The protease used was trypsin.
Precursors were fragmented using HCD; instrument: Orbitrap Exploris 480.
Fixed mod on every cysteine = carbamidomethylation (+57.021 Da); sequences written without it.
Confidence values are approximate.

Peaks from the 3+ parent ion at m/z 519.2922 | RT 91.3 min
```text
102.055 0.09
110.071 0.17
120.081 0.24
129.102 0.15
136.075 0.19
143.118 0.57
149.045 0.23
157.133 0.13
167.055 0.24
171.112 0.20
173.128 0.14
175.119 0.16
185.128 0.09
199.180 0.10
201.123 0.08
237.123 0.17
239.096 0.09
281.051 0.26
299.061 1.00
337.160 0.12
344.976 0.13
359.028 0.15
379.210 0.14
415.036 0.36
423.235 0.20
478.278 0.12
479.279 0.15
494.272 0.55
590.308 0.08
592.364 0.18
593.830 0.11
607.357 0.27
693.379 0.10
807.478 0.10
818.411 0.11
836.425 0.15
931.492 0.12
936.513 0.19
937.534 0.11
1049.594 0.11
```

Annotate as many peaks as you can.
y(1) +R = 175.12 | y(3) +FT = 423.24 | y(4) +A = 494.27 | y(5) +I = 607.36 | y(7) +SL = 807.48 | y(8) +E = 936.51 | y(9) +I = 1049.59 | y(10)^2+ +H = 593.83 | y(12)^2+ +AQ = 693.38 | b(2) +AV = 171.11 | b(8) = 836.43 | b(8)-H2O = 818.41 | b(9)-H2O = 931.49 | a(2) = 143.12 | int(IA-CO) = 157.13 | int(SL-CO) = 173.13 | int(IA) = 185.13 | int(SL) = 201.12 | int(AQH) = 337.16 | int(QHI) = 379.21 | imm(E) = 102.06 | imm(H) = 110.07 | imm(F) = 120.08

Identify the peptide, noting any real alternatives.
AVAQHIESLIAFTR, 0.99

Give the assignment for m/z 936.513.
Peak m/z 936.513 -> y(8): the last 8 residues (ESLIAFTR), charge 1+.

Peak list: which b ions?
b2 and b8.

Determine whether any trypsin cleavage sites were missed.
Count: 0.